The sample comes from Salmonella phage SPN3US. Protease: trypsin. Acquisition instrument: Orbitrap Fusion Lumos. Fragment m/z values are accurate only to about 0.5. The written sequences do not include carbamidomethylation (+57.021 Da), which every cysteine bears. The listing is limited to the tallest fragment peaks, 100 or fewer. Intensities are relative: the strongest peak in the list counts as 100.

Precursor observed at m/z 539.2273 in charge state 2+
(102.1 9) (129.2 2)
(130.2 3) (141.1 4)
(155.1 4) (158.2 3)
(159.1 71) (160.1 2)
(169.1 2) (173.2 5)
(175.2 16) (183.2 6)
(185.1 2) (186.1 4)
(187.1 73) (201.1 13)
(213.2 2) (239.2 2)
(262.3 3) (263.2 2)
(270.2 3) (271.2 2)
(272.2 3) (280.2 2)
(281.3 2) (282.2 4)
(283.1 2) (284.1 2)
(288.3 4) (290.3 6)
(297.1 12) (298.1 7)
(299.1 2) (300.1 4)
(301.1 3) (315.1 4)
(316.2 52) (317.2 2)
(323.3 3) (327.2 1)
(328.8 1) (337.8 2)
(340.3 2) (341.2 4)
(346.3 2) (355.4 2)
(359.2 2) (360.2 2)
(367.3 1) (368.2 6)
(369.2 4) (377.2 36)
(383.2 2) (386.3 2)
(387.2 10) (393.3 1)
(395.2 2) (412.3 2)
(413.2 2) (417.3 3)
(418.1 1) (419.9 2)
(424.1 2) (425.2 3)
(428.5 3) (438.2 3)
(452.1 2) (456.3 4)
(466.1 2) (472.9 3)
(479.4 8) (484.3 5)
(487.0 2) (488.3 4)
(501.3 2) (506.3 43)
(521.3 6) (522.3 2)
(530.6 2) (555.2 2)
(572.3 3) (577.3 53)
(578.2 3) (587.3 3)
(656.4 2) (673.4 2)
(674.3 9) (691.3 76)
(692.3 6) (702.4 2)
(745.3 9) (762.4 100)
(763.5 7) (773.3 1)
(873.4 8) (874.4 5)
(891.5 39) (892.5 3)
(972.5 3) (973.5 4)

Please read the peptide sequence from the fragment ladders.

For precursor m/z 539.2273 and charge 2+: neutral mass 1076.440 Da.

y series | from C-terminus | start H2O + H+ (19.018):
y1 175.2: +156.2 = R
y2 290.3: +115.1 = D
y3 377.2: +86.9 = S
y4 506.3: +129.1 = E
y5 577.3: +71.0 = A
y6 691.3: +114.0 = N
y7 762.4: +71.1 = A
y8 891.5: +129.1 = E
End of the y ladder to MH+: 185.9 = a mass that would fit W, or A + D, or E + G, or S + V

b ions read from the N-terminal end; the starting point is a proton (1.007):
b? 187.1: +186.1 = a mass that would fit W, or A + D, or E + G, or S + V
b? 316.2: +129.1 = E
b? 387.2: +71.0 = A
b? 501.3: +114.1 = N
b? 572.3: +71.0 = A

The steps fix [186.1 Da]EANAESDR, where a mass stands for residues that they leave open.

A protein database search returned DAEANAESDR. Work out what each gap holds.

- DA: calculated 186.064, observed 186.1
Calculated mass 1076.437 Da; observed 1076.440 Da.

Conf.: very high, 99%
Marked peaks:
ion	m/z
y7	762.4
y6	691.3
b2	187.1
a2	159.1
y5	577.3
b3	316.2
y4	506.3
y8	891.5
y3	377.2
y1	175.2
b4	387.2
y7-NH3	745.3
y6-NH3	674.3
y8-H2O	873.4
y7 13C	763.5
y2	290.3
y6 13C	692.3
b5-NH3	484.3
y4-H2O	488.3
a3	288.3
b6	572.3
y1-NH3	158.2
y5 13C	578.2
y8 13C	892.5
y2-H2O	272.2
b6-NH3	555.2
y3-NH3	360.2
b2-H2O	169.1
b5	501.3